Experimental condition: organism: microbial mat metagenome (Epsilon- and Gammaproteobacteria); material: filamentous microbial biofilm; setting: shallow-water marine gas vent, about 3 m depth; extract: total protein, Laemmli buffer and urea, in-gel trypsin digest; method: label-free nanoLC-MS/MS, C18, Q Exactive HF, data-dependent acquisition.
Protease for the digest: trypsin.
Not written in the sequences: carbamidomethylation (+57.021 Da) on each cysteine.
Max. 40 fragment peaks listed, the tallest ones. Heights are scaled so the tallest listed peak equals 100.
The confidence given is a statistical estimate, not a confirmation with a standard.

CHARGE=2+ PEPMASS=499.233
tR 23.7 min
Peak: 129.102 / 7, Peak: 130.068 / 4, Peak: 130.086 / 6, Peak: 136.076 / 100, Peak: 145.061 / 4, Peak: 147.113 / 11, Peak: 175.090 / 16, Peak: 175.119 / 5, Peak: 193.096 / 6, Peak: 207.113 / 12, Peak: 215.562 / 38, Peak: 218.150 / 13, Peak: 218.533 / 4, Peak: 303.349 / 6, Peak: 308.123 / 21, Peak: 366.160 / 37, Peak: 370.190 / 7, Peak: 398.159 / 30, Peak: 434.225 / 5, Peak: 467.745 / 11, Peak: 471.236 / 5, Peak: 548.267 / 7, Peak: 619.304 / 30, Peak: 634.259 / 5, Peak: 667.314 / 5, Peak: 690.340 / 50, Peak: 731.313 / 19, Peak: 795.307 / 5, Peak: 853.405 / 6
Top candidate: SGYAANSEAK
ID confidence: firm
Modifications: none
Formula: C41H64N12O17
Calculated monoisotopic mass: 996.4512 Da
Neutral mass: 996.451 Da
Order not fixed by the main ion series: S1-G2, S7-E8
Peak identities:
ion	m/z
imm Y	136.08
y7	690.34
y6	619.30
b3	308.12
y2	218.15
y1	147.11
y1-H2O	129.10
y5	548.27
y1-NH3	130.09
y8	853.41
y4	434.23
b2	145.06